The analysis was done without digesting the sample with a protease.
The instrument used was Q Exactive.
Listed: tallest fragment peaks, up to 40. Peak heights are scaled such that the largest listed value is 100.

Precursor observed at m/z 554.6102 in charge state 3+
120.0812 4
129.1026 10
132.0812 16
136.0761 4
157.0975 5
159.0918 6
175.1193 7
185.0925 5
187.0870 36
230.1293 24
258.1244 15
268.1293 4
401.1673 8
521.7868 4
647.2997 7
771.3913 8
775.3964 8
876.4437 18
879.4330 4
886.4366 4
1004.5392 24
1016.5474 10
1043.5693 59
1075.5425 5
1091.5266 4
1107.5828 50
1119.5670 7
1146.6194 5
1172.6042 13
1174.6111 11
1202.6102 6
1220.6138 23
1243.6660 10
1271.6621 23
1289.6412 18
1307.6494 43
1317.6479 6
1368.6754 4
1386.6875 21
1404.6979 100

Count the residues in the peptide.
14 residues in total.

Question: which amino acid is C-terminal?
D = aspartate.

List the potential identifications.
AWPSTDKTKREEVD - 0.99

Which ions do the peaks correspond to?
* 157.0975 = internal PS-CO
* 159.0918 = W immonium
* 185.0925 = internal PS
* 230.1293 = a(2)
* 258.1244 = b(2)
* 401.1673 = internal PSTD
* 647.2997 = y(5)
* 775.3964 = y(6)
* 876.4437 = y(7)
* 1004.5392 = y(8)
* 1119.5670 = y(9)
* 1202.6102 = y(10)-H2O
* 1220.6138 = y(10)
* 1289.6412 = y(11)-H2O
* 1307.6494 = y(11)
* 1386.6875 = y(12)-H2O
* 1404.6979 = y(12)

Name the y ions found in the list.
y5, y6, y7, y8, y9, y10, y11 and y12.

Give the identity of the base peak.
Peak at m/z 1404.6979, assigned y(12): the last 12 residues (PSTDKTKREEVD), charge 1+.